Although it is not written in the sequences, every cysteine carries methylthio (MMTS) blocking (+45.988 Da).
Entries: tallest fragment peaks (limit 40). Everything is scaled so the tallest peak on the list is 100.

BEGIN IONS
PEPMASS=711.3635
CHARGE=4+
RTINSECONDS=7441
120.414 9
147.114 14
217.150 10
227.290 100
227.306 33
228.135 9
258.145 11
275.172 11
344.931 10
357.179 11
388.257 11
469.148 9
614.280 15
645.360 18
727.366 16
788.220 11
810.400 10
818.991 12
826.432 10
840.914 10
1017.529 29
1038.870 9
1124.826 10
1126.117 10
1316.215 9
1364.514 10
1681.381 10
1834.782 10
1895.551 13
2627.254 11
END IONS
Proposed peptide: QLGADEIVQVTTNLEDVGSEVEQIQK (0.90)
Chemical formula: C120H200N32O47; Monoisotopic mass: 2841.4244 Da; Precursor mass error: +0.2 ppm; Explained intensity: 32%; Bond coverage: 8 of 25; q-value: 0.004; Organism: Arabidopsis thaliana; Order taken from the database: Q1-E6, Q9-V17, G18-V21, E22-Q23
What each peak is:
mz,ion
1017.529,y9
645.360,y5
727.366,b7
614.280,b6
147.114,y1
357.179,internal NLE
388.257,y3
258.145,y2-NH3
275.172,y2
826.432,b8

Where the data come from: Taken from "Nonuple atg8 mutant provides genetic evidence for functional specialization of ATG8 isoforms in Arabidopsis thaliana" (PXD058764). In terms of species, the sample is from Arabidopsis thaliana. Conditions of this sample: strain: Col-0; material: seedlings, 7-day-old; extract: streptavidin pull-down of biotinylated proteins, on-bead trypsin digest. The protease here was trypsin. Fragment spectra were generated by HCD and measured on Orbitrap Exploris 480.